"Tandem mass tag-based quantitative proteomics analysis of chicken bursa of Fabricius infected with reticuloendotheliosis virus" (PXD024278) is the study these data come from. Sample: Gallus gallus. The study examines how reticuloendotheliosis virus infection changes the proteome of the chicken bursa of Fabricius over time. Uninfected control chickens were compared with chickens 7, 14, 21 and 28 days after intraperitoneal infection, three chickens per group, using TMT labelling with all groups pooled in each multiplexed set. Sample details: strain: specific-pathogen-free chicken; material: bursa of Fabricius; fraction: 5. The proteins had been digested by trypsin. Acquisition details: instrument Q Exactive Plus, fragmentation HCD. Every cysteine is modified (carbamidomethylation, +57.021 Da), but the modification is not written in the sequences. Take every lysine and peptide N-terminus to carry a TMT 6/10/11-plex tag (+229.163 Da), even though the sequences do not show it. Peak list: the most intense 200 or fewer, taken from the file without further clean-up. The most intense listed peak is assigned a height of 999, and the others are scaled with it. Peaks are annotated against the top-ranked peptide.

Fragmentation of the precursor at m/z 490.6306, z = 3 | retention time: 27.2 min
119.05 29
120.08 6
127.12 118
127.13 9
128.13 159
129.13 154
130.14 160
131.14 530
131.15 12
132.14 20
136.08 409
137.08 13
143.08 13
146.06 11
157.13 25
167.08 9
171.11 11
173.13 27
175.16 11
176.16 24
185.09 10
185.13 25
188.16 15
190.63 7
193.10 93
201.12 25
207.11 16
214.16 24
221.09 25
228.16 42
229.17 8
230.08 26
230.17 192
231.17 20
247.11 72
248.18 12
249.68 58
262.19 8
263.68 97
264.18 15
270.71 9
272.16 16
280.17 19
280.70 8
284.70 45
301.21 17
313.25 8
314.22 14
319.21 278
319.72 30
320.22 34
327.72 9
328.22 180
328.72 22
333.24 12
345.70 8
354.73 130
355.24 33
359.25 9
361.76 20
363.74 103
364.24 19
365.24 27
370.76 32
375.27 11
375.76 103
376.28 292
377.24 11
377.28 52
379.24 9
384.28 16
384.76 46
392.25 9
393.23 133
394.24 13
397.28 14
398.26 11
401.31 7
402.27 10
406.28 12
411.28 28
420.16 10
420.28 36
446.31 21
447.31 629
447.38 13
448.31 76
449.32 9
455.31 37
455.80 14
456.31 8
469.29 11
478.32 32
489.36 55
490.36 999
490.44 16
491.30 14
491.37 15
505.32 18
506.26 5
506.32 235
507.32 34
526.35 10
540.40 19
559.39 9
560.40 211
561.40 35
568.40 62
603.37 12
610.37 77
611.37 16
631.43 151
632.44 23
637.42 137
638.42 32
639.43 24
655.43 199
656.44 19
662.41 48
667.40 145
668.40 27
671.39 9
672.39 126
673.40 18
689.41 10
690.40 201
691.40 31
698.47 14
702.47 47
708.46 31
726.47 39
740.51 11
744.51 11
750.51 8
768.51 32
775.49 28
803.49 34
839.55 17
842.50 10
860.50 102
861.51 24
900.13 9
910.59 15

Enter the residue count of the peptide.
It has 9 residues.

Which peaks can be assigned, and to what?
reporter ion = 127.12, reporter ion = 127.13, reporter ion = 128.13, reporter ion = 129.13, reporter ion = 130.14, reporter ion = 131.14, reporter ion = 131.15, reporter ion isotope = 132.14, Y immonium = 136.08, Y immonium isotope = 137.08, int PS-H2O = 167.08, int LG = 171.11, int SL-CO = 173.13, int PS = 185.09, int GY-CO = 193.10, int SL = 201.12, int GY = 221.09, cleaved tag = 230.17, cleaved tag isotope = 231.17, y1-NH3 = 359.25, a1 = 365.24, y1 = 376.28, y1 isotope = 377.28, b1 = 393.23, b1 isotope = 394.24, y2 = 447.31, y2 isotope = 448.31, y2 2nd isotope = 449.32, a2 = 478.32, b2 = 506.32, b2 isotope = 507.32, b3 = 603.37, y3 = 610.37, a4 = 662.41, y4 = 667.40, y4 isotope = 668.40, b4-H2O = 672.39, b4-H2O isotope = 673.40, b4 = 690.40, b4 isotope = 691.40, a5 = 775.49, b5 = 803.49, b6-H2O = 842.50, b6 = 860.50, b6 isotope = 861.51

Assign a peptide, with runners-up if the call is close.
YLPSLGYAK
Confidence: 0.99

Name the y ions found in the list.
y1, y2, y3 and y4.

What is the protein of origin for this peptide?
Tyrosine--tRNA ligase, cytoplasmic (YARS1, Q5ZJ08), residues 198 to 206 (other genes whose proteins hold it: 1).

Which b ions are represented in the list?
b1, b2, b3, b4, b5 and b6.

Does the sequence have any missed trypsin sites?
Missed cleavages: none.